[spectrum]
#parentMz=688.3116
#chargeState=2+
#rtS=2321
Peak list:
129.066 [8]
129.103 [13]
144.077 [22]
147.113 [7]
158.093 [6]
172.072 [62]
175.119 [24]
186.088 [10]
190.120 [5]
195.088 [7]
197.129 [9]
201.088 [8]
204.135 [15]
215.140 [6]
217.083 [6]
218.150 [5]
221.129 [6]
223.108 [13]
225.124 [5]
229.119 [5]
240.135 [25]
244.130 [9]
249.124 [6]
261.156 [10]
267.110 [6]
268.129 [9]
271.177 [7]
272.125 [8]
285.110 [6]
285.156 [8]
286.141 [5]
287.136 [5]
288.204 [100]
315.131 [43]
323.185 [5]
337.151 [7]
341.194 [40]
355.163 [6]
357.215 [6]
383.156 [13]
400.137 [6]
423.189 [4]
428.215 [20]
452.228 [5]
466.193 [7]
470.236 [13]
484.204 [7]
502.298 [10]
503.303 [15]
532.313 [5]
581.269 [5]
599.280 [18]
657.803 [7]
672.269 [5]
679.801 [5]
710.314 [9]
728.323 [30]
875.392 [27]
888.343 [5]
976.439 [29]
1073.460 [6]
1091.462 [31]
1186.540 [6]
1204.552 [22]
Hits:
1. [Carbamyl]-QLDTFEEEHGK 0.99
Mods: carbamylation on the N-terminus; Elemental formula: C58H86N16O23; Precursor mass error: +2.5 ppm
Peak annotations: 129.103 y1-H2O, 144.077 a1, 147.113 y1, 172.072 b1, 195.088 internal HG, 204.135 y2, 217.083 internal DT, 221.129 internal TF-CO, 229.119 internal LD, 249.124 internal TF, 267.110 internal EH, 268.129 b2-NH3, 285.156 b2, 323.185 y3-H2O, 341.194 y3, 383.156 b3-NH3, 452.228 y4-H2O, 470.236 y4, 484.204 b4-NH3, 581.269 y5-H2O, 599.280 y5, 679.801 precursor-NH3++, 710.314 y6-H2O, 728.323 y6, 875.392 y7, 976.439 y8, 1073.460 y9-H2O, 1091.462 y9, 1186.540 y10-H2O, 1204.552 y10

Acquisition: The sample analysed here came from Homo sapiens. Recorded for this sample: clinical group: histologically normal; time: adult; material: CD4+ T cells; extract: basic reversed-phase peptide fractionation; method: basic reversed-phase fractionation, LTQ Orbitrap Elite; fraction: 05. Protein digestion was performed with trypsin. Method used for fragmentation: HCD.